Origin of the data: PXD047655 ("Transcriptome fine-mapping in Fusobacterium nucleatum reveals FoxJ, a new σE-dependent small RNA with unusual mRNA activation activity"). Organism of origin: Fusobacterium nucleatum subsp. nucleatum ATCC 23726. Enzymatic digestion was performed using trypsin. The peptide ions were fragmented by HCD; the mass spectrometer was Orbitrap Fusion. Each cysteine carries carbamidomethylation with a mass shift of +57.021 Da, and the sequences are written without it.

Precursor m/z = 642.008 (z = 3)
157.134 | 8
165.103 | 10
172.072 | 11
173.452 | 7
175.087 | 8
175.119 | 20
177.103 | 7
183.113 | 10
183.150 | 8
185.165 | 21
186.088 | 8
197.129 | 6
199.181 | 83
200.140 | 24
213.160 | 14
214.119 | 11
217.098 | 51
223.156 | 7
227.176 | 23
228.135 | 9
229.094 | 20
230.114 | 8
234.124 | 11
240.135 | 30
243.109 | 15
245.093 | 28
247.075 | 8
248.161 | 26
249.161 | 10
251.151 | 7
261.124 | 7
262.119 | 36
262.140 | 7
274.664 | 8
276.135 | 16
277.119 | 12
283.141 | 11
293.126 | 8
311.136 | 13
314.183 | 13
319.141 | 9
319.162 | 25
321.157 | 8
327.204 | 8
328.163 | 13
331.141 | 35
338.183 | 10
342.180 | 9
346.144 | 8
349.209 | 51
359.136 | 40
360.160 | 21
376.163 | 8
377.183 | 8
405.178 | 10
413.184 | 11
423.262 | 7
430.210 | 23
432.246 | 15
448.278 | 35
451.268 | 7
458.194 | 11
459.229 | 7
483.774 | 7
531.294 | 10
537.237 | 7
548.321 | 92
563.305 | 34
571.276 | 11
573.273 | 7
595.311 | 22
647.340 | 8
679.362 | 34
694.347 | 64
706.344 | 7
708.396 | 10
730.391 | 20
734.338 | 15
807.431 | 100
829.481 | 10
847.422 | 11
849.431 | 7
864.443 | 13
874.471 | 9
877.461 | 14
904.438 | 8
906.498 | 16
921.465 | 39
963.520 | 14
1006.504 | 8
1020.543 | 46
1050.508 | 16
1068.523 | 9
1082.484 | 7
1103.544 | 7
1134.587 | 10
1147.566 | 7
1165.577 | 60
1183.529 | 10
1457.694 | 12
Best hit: LIAGFEKPSSGEIYIGDK (0.99)
PTMs: none
Elemental formula: C88H138N20O28
Bonds covered: 9 of 17
Protein match: ABC transporter, ATP-binding protein (HMPREF0397_0119, D5RA84)
Location: 48-65
Species: Fusobacterium nucleatum
Order not shown by the fragments: A3-E6, S9-E12, D17-K18
Ion assignments: 199.181 is a2 | 227.176 is b2 | 262.140 is y2 | 319.162 is y3 | 432.246 is y4 | 595.311 is y5 | 647.340 is y12²⁺ | 708.396 is y6 | 849.431 is y16²⁺ | 1050.508 is y10-H2O | 1068.523 is y10 | 1147.566 is y11-H2O | 1165.577 is y11
Likely co-fragmented peptide: FNGGVIMDVTTK [z=2] - 248.161 is y2 | 262.119 is b2 | 319.141 is b3 | 349.209 is y3 | 376.163 is b4 | 448.278 is y4 | 563.305 is y5 | 694.347 is y6 | 807.431 is y7 | 906.498 is y8 | 963.520 is y9 | 1020.543 is y10 | 1134.587 is y11